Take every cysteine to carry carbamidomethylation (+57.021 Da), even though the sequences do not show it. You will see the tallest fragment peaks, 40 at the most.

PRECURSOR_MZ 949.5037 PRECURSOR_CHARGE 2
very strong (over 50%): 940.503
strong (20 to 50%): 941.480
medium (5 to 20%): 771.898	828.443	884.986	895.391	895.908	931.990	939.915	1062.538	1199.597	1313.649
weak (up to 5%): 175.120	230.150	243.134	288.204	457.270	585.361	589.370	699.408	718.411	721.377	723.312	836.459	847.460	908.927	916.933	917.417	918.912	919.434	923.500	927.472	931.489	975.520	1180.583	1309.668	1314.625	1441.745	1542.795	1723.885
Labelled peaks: y1 at 175.12, y2 at 288.20, y5 at 589.37, y6 at 718.41, y7 at 847.46, y8 at 975.52, y9 at 1062.54, y10 at 1199.60, y11 at 1313.65, y12 at 1441.75, y12++ at 721.38, y13 at 1542.80, y13++ at 771.90, y14++ at 828.44, y15++ at 884.99, b2 at 243.13, b4 at 457.27, b5 at 585.36, b6 at 699.41, b7 at 836.46, b8 at 923.50, b10 at 1180.58, b15 at 1723.89, prec-H2O++ at 940.50, internal TK at 230.15
Candidates:
#1 ELITKNHSQEETSILR - very strong, 99%
Formula: C80H136N24O29 | Explained intensity: 72% | Bonds covered: 13 of 15 | Observed mass: 1896.993 Da | Stretches of unproven order: T12-I14

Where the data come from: Fragmentation was carried out by HCD. Material: synthetic peptides.